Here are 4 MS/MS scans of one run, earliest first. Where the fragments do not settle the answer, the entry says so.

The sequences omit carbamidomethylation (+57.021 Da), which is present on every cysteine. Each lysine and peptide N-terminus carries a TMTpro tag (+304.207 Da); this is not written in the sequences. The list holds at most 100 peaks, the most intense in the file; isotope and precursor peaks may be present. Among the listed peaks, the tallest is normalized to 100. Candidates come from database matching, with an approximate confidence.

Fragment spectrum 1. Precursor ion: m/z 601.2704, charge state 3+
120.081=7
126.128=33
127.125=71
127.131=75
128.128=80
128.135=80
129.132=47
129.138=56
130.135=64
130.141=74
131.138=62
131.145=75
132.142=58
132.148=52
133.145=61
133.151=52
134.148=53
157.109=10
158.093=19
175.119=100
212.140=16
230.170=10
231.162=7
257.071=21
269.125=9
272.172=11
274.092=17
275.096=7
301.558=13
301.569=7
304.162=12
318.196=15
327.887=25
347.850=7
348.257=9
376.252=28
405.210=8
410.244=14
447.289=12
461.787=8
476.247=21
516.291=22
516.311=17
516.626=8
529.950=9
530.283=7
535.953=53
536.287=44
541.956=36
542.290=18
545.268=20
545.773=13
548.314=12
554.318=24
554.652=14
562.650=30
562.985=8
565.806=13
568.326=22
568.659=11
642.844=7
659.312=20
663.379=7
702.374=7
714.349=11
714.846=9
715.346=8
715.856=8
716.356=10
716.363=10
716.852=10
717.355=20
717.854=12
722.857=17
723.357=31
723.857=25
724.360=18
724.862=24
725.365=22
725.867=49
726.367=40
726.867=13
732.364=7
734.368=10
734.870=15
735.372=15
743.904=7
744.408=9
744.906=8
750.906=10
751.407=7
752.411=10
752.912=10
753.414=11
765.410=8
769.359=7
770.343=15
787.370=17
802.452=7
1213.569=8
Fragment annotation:
imm(F) 120.081
reporter ion 126.128
reporter ion 127.125
reporter ion 127.131
reporter ion 128.128
reporter ion 128.135
reporter ion 129.132
reporter ion 129.138
reporter ion 130.135
reporter ion 130.141
reporter ion 131.138
reporter ion 131.145
reporter ion 132.142
reporter ion 132.148
reporter ion 133.145
reporter ion 133.151
reporter ion 134.148
y1-H2O+ 157.109
y1-NH3+ 158.093
y1+ 175.119
y2+ 304.162
a1+ 348.257
b1+ 376.252
y3+ 405.210
b5-H3PO4++ 410.244
b2+ 447.289
y4+ 476.247
b3-H3PO4+ 516.311
y5-H3PO4+ 545.268
y6-H3PO4+ 659.312
b4-H3PO4+ 663.379
y7-H3PO4+ 787.370
Match: AAS(+79.97)FRQNS(+79.97)ATER
Confidence: high, 99%
Explained intensity: 56% | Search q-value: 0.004 | Observed mass: 1800.789 Da | Order not fixed by the main ion series: S3-S8

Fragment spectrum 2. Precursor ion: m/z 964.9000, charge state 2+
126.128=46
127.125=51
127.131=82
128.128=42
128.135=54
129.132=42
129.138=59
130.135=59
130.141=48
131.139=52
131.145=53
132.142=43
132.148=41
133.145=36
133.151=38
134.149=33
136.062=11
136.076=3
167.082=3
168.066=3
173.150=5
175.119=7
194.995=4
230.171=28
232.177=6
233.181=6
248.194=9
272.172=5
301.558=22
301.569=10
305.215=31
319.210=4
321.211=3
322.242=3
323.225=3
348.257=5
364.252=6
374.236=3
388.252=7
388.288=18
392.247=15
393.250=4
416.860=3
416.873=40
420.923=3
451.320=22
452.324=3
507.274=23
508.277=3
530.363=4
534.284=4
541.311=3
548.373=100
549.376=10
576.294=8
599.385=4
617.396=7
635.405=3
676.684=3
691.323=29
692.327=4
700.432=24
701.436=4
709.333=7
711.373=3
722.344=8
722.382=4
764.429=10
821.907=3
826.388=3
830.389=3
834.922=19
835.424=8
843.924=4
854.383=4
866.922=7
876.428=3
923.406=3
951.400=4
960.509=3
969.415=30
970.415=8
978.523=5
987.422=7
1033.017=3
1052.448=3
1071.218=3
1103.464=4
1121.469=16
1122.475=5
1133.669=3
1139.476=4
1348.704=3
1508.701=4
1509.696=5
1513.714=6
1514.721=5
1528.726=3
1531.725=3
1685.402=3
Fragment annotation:
reporter ion 126.128
reporter ion 127.125
reporter ion 127.131
reporter ion 128.128
reporter ion 128.135
reporter ion 129.132
reporter ion 129.138
reporter ion 130.135
reporter ion 130.141
reporter ion 131.139
reporter ion 131.145
reporter ion 132.142
reporter ion 132.148
reporter ion 133.145
reporter ion 133.151
reporter ion 134.149
imm(Y) 136.076
intact tag 305.215
a1+ 364.252
b1+ 392.247
b1+ isotope 393.250
y1+ 451.320
y1+ isotope 452.324
b2+ 507.274
b2+ isotope 508.277
y2-H2O+ 530.363
y2+ 548.373
y2+ isotope 549.376
b3-H3PO4+ 576.294
y3-H3PO4+ 617.396
b4-H3PO4+ 691.323
b4-H3PO4+ isotope 692.327
y4-H3PO4+ 764.429
b5-H3PO4+ 854.383
b6-H3PO4+ 969.415
b6-H3PO4+ isotope 970.415
Match: SDS(+79.97)DYDM(+15.99)S(+79.97)PK
Confidence: high, 99%
Explained intensity: 72% | Observed mass: 1927.785 Da | Order not fixed by the main ion series: S3-S8

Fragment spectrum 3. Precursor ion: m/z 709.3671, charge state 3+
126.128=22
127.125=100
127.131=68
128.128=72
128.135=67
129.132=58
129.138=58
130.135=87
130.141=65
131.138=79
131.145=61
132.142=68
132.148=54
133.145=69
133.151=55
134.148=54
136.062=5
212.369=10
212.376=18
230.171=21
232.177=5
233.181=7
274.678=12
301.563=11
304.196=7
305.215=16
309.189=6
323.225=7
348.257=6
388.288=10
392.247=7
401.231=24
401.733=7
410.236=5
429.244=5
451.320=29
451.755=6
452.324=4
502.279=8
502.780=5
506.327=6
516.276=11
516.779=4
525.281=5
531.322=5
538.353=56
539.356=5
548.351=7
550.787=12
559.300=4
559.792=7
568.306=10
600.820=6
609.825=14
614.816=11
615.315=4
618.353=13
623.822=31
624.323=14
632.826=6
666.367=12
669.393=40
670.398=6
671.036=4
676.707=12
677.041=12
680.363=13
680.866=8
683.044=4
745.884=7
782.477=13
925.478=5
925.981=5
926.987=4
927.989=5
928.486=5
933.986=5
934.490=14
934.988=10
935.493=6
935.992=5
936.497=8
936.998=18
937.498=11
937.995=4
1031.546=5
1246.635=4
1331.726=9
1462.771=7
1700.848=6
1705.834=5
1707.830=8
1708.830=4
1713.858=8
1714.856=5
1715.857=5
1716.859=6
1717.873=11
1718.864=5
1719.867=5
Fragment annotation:
reporter ion 126.128
reporter ion 127.125
reporter ion 127.131
reporter ion 128.128
reporter ion 128.135
reporter ion 129.132
reporter ion 129.138
reporter ion 130.135
reporter ion 130.141
reporter ion 131.138
reporter ion 131.145
reporter ion 132.142
reporter ion 132.148
reporter ion 133.145
reporter ion 133.151
reporter ion 134.148
b2++ 274.678
intact tag 305.215
b3-H2O++ 309.189
b1+ 392.247
b5-H3PO4++ 401.231
b5-H3PO4++ isotope 401.733
y1+ 451.320
b6-H3PO4++ 451.755
y1+ isotope 452.324
b7-H3PO4++ 516.276
b7-H3PO4++ isotope 516.779
b2-NH3+ 531.322
y2+ 538.353
y2+ isotope 539.356
b2+ 548.351
b8-H3PO4++ 559.792
b3-NH3+ 618.353
b9-H3PO4++ 623.822
b9-H3PO4++ isotope 624.323
y3+ 669.393
y3+ isotope 670.398
prec-H3PO4+++ 676.707
prec-H3PO4+++ isotope 677.041
b10-H3PO4++ 680.363
b10-H3PO4++ isotope 680.866
b11-H3PO4++ 745.884
y4+ 782.477
b7-H3PO4+ 1031.546
b9-H3PO4+ 1246.635
Match: SRSPS(+79.97)TESQLMSK
Confidence: fairly high, 90%
Alternative assignments: SRSPST(+79.97)ESQLMSK, very low, 10%
Explained intensity: 77% | Observed mass: 2125.079 Da | Order not fixed by the main ion series: S3-Q9

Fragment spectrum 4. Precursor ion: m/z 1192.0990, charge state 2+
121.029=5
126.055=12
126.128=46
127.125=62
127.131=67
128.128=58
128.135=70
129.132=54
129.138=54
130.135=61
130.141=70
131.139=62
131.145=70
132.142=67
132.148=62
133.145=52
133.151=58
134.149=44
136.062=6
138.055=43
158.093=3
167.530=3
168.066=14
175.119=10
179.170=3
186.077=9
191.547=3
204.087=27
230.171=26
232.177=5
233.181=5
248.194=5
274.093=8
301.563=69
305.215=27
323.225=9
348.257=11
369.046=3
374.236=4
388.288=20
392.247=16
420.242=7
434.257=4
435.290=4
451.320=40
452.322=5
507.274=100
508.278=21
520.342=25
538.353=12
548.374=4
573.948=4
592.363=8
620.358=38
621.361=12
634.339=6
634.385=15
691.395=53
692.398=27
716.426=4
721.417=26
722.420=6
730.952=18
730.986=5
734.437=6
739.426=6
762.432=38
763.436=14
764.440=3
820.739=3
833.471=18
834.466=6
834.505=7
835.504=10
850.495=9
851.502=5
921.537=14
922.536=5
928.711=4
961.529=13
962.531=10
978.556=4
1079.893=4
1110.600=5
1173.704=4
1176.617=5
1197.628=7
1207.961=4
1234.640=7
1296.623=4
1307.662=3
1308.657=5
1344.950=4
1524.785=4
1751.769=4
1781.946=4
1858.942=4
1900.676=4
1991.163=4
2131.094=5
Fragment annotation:
reporter ion 126.128
reporter ion 127.125
reporter ion 127.131
reporter ion 128.128
reporter ion 128.135
reporter ion 129.132
reporter ion 129.138
reporter ion 130.135
reporter ion 130.141
reporter ion 131.139
reporter ion 131.145
reporter ion 132.142
reporter ion 132.148
reporter ion 133.145
reporter ion 133.151
reporter ion 134.149
intact tag 305.215
b1+ 392.247
y1+ 451.320
y1+ isotope 452.322
b2+ 507.274
b2+ isotope 508.278
y2-H3PO4+ 520.342
a3+ 592.363
b3+ 620.358
b3+ isotope 621.361
y3-H3PO4+ 634.385
b4+ 691.395
b4+ isotope 692.398
y4-H3PO4+ 721.417
y4-H3PO4+ isotope 722.420
a5+ 734.437
b5+ 762.432
b5+ isotope 763.436
b5+ 2nd isotope 764.440
b6+ 833.471
y5-H3PO4+ 834.505
y6-H3PO4+ 921.537
y6-H3PO4+ isotope 922.536
b7+ 961.529
b7+ isotope 962.531
b9+ 1176.617
Match: SDIAAAQQSGMSLSNS(+79.97)K
Confidence: medium, 80%
Alternative assignments: SDIAAAQQSGMSLS(+79.97)NSK, very low, 15%
Observed mass: 2382.183 Da

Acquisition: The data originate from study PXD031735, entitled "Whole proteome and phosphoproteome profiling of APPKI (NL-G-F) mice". Species sampled: Mus musculus. Sample conditions: material: brain. Cleaved with trypsin. Setup: Q Exactive HF, HCD.